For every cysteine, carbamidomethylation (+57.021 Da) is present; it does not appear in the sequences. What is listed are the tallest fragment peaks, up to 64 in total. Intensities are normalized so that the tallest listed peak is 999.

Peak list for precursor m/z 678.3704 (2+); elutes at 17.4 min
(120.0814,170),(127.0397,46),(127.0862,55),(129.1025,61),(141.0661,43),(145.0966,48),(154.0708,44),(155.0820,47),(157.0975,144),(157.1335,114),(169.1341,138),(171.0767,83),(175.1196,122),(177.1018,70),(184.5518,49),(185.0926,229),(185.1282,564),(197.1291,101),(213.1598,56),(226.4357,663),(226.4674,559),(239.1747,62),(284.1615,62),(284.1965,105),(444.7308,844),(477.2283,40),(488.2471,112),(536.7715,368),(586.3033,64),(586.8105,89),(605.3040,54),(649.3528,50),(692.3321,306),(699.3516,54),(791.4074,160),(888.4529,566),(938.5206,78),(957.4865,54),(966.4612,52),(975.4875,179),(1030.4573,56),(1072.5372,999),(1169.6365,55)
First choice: LAVPSPVSNSASAR (very strong, 99%)
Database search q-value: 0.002
Specificity: one end was not made by the enzyme
Peak labels: 175.1196 = y1, 605.3040 = y6, 692.3321 = y7, 791.4074 = y8, 888.4529 = y9, 444.7308 = y9²⁺, 975.4875 = y10, 488.2471 = y10²⁺, 1072.5372 = y11, 536.7715 = y11²⁺, 586.3033 = y12²⁺, 185.1282 = b2, 284.1965 = b3, 157.1335 = a2, 157.0975 = internal-PS-CO, 169.1341 = internal-VP-CO, 185.0926 = internal-PS, 197.1291 = internal-VP, 284.1615 = internal-VPS, 586.8105 = y12²⁺ 13C

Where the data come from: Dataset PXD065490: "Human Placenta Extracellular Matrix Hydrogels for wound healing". Sampled organism(s): Homo sapiens. Proteolytic enzyme: trypsin. MS/MS acquired on Orbitrap Exploris 480.